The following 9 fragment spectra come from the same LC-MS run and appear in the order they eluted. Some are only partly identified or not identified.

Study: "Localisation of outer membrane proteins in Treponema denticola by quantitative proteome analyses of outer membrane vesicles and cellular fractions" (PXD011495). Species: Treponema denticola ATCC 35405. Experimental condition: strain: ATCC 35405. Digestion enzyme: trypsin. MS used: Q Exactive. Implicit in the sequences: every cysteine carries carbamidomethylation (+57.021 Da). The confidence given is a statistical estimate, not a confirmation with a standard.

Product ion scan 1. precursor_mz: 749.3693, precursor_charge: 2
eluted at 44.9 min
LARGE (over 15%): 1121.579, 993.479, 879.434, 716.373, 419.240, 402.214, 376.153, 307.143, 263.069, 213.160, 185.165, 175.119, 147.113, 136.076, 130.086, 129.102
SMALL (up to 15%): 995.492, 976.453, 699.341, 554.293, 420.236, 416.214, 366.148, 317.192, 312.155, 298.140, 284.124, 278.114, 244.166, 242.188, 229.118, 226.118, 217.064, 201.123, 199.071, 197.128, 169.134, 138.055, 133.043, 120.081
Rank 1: M(+15.99)DIKNYPAEPFR at M+1
Posterior probability: 90%
Molecular formula: C67H101N17O20S
Protein's organism: Treponema denticola
Matched peaks: y1 at 175.119, y3 at 419.240, y6 at 716.373, y7 at 879.434, y8 at 993.479, y9 at 1121.579, b2 at 263.069, b3 at 376.153, y3-17 at 402.214, y6-17 at 699.341, y8-17 at 976.453, b2-64 at 199.071, b3-64 at 312.155, b5-64 at 554.293, DI-28 internal at 201.123, DI internal at 229.118, IK internal at 242.188, NY internal at 278.114, PAE internal at 298.140, F immonium at 120.081, Y immonium at 136.076

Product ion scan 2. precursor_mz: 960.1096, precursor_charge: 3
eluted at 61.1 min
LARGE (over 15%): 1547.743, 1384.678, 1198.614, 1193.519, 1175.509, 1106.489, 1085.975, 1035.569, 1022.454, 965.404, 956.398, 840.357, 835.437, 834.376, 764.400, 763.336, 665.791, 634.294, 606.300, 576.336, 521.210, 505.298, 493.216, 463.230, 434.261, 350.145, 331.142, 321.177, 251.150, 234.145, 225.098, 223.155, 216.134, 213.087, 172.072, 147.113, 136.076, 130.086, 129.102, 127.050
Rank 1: GNPDHIEASNASHYGEYSIAGMAALSSK at M+1
Posterior probability: 99%
Molecular formula: C122H185N35O44S
Protein's organism: Treponema denticola
Matched peaks: y1 at 147.113, y2 at 234.145, y3 at 321.177, y4 at 434.261, y5 at 505.298, y6 at 576.336, y8 at 764.400, y9 at 835.437, y12 at 1198.614, y14 at 1384.678, y15 at 1547.743, b2 at 172.072, b5 at 521.210, b6 at 634.294, b7 at 763.336, b8 at 834.376, b11 at 1106.489, b12 at 1193.519, b13^2 at 665.791, b16^2 at 840.357, b18^2 at 965.404, b21^2 at 1085.975, y1-18 at 129.102, y1-17 at 130.086, y2-18 at 216.134, b12-18 at 1175.509, b18-18^2 at 956.398, a5 at 493.216, a6 at 606.300, PD internal at 213.087, HI-28 internal at 223.155, SH internal at 225.098, HI internal at 251.150, AGMA internal at 331.142, PDH internal at 350.145, PDHI internal at 463.230, Y immonium at 136.076

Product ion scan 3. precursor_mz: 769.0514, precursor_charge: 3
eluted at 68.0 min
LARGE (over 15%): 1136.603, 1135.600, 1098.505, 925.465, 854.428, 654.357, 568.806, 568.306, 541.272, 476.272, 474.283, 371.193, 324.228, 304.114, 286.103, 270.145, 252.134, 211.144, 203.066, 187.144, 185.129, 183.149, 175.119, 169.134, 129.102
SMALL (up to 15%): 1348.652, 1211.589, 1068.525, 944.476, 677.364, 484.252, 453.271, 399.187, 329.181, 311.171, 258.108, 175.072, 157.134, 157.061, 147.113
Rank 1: SDTIPIIESHIDDVDIGHEAK at M+1
Posterior probability: 99%
Molecular formula: C99H158N26O37
Protein's organism: Treponema denticola
Matched peaks: y1 at 147.113, y4 at 484.252, y5 at 541.272, y6 at 654.357, y10 at 1098.505, y11 at 1211.589, y12 at 1348.652, y17^2 at 944.476, b2 at 203.066, b3 at 304.114, y1-18 at 129.102, y3-18 at 329.181, b3-18 at 286.103, b4-18 at 399.187, a2 at 175.072, IPI internal at 324.228, PIIE internal at 453.271, PIIESH internal at 677.364

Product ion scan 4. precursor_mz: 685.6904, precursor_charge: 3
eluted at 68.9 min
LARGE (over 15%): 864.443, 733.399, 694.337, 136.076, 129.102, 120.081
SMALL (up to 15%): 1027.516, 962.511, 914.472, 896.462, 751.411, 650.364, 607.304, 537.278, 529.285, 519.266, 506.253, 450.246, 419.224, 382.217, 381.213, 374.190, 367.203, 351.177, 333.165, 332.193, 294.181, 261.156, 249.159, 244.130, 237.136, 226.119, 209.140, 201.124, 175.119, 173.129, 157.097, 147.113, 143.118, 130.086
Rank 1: HVNVSLTYIYGISTSSANK at M+1
Posterior probability: 99%
Molecular formula: C91H144N24O30
Protein's organism: Treponema denticola
Matched peaks: y1 at 147.113, y2 at 261.156, y3 at 332.193, y4 at 419.224, y5 at 506.253, y6 at 607.304, y7 at 694.337, y9 at 864.443, b2 at 237.136, b3 at 351.177, b4 at 450.246, b5 at 537.278, b6 at 650.364, b7 at 751.411, b8 at 914.472, y1-18 at 129.102, y1-17 at 130.086, y2-17 at 244.130, b3-18 at 333.165, b5-18 at 519.266, b7-18 at 733.399, b7-18^2 at 367.203, b8-18 at 896.462, a2 at 209.140, SL-28 internal at 173.129, SL internal at 201.124, Y immonium at 136.076

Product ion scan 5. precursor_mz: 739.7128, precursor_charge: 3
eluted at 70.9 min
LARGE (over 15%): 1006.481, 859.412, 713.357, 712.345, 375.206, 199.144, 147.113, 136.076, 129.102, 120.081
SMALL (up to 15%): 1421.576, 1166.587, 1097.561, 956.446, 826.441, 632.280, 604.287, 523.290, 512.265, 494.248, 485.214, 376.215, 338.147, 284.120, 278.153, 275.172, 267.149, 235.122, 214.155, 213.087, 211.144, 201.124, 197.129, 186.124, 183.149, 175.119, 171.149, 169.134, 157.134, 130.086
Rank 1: LKGGQNDIVDGIFFAEHPMK at M+1
Posterior probability: 99%
Molecular formula: C100H154N26O29S
Protein's organism: Treponema denticola
Matched peaks: y1 at 147.113, y2 at 278.153, y3 at 375.206, y4 at 512.265, y6 at 712.345, y7 at 859.412, y8 at 1006.481, b7 at 713.357, b8 at 826.441, b11 at 1097.561, y1-18 at 129.102, y1-17 at 130.086, KG internal at 186.124, AEH internal at 338.147, FAEH internal at 485.214, F immonium at 120.081

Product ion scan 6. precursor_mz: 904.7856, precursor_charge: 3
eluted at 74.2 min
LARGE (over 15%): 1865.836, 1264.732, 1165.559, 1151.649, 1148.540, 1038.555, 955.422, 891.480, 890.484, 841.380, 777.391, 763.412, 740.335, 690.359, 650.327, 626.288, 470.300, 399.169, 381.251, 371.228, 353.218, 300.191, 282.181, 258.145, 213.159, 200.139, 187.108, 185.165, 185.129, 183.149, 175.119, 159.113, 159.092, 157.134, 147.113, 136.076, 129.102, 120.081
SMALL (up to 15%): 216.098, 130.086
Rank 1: IVSVAIAKPWDSMM(+15.99)PLNTNSNYSR at M+2
Posterior probability: 40%
Other possibilities: IVSVAIAKPWDSM(+15.99)MPLNTNSNYSR at M+2, 40%; IVSVAIAKPW(+15.99)DSMMPLNTNSNYSR at M+2, 5%
Protein's organism: Treponema denticola
Matched peaks (first sequence): y1 at 175.119, y5 at 626.288, y6 at 740.335, y7 at 841.380, y8 at 955.422, y10 at 1165.559, b2 at 213.159, b3 at 300.191, b5 at 470.300, y10-17 at 1148.540, b3-18 at 282.181, b4-18 at 381.251, a2 at 185.165, AI-28 internal at 157.134, VS-28 internal at 159.113, AI internal at 185.129, VS internal at 187.108, AK internal at 200.139, NT internal at 216.098, SVA internal at 258.145, SVAI internal at 371.228, PWD internal at 399.169, Y immonium at 136.076, W immonium at 159.092

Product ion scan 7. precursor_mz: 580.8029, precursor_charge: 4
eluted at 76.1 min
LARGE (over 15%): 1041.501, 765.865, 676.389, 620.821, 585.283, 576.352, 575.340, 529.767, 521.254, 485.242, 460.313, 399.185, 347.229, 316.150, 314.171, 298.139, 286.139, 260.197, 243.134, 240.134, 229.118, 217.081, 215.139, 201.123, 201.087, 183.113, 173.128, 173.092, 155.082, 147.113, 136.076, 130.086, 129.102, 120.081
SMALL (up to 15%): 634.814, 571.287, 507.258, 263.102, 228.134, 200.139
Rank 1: AELEKEFGHQVFDLTDLSLK at M+1
Posterior probability: 99%
Molecular formula: C105H163N25O34
Protein's organism: Treponema denticola
Matched peaks: y1 at 147.113, y2 at 260.197, y3 at 347.229, y4 at 460.313, y5 at 575.340, y6 at 676.389, b2 at 201.087, b3 at 314.171, b9 at 1041.501, b9^2 at 521.254, b10^2 at 585.283, b11^2 at 634.814, b13^2 at 765.865, y1-18 at 129.102, y1-17 at 130.086, a2 at 173.092, LS-28 internal at 173.128, LS-18 internal at 183.113, QV-28 internal at 200.139, LS internal at 201.123, LT internal at 215.139, TD internal at 217.081, QV internal at 228.134, DL internal at 229.118, EL internal at 243.134, FD internal at 263.102, DLS-18 internal at 298.139, DLS internal at 316.150, F immonium at 120.081

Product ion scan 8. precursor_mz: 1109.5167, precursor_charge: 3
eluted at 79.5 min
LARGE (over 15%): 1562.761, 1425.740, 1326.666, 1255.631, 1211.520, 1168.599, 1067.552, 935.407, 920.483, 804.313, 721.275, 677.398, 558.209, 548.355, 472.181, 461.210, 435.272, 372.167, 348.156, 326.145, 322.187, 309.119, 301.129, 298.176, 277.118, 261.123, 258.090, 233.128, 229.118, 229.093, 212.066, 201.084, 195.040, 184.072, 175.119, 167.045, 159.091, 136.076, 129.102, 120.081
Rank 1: NNPYPCYHYTIFEAEVASTFNEELLFR at M+2
Posterior probability: 99%
Molecular formula: C153H214N36O46S
Protein's organism: Treponema denticola
Matched peaks: y1 at 175.119, y2 at 322.187, y3 at 435.272, y4 at 548.355, y5 at 677.398, y7 at 920.483, y8 at 1067.552, y9 at 1168.599, y10 at 1255.631, y11 at 1326.666, y12 at 1425.740, b2 at 229.093, b3 at 326.145, b2-17 at 212.066, b3-17 at 309.119, b4-17 at 472.181, EV internal at 229.118, PY-28 internal at 233.128, PC internal at 258.090, PY internal at 261.123, FE internal at 277.118, YH internal at 301.129, FEA internal at 348.156, PCYH internal at 558.209, PCYHY internal at 721.275, F immonium at 120.081, Y immonium at 136.076

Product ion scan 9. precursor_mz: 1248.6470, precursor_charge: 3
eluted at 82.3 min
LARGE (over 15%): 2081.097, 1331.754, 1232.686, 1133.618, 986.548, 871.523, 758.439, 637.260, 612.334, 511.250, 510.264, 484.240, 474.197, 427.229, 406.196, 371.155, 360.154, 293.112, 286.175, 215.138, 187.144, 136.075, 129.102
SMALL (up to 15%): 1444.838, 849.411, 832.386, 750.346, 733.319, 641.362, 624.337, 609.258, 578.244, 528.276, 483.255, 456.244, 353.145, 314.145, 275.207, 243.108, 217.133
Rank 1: TLAAGNITVGDLYEIMPFDNYLVVFDLPGSEIKK at M+1
Posterior probability: 90%
Molecular formula: C173H268N38O52S
Protein's organism: Treponema denticola
Matched peaks: y2 at 275.207, y7 at 758.439, y8 at 871.523, y9 at 986.548, y10 at 1133.618, y11 at 1232.686, y12 at 1331.754, y13 at 1444.838, y18 at 2081.097, b2 at 215.138, b3 at 286.175, b6 at 528.276, b7 at 641.362, y1-18 at 129.102, b6-18 at 510.264, b6-17 at 511.250, b7-17 at 624.337, a2 at 187.144, AGN internal at 243.108, YE internal at 293.112, AAGN internal at 314.145, PFD internal at 360.154, PGSE internal at 371.155, LYE internal at 406.196, PFDN internal at 474.197, PGSEI internal at 484.240, PGSEIK internal at 612.334, PFDNY internal at 637.260, PFDNYL internal at 750.346, Y immonium at 136.075